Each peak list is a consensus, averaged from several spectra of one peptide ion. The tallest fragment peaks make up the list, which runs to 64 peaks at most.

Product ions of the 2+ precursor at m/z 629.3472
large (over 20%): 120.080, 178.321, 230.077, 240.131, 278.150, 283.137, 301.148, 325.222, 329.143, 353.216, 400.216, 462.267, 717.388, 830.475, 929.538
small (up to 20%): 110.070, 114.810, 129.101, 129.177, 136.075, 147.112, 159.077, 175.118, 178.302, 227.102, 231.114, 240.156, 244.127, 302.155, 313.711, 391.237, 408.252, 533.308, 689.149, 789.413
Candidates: {"GN(deam)GVVLSPAALMK": "99%"}
PTMs: deamidation on N2
Chemical formula: C55H96N14O17S
Bond coverage: 9 of 12
Taxon: Escherichia coli
Fragment ions:
y1-H2O 129.101
y1 147.112
b3 230.077
PAA internal 240.131
y2 278.150
a4 301.148
a4 13C 302.155
b4 329.143
PAAL internal 353.216
y3 391.237
y4 462.267
y5 533.308
y7 717.388
y8 830.475
y9 929.538

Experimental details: The sample under study is from Escherichia coli. Fragmentation method: HCD.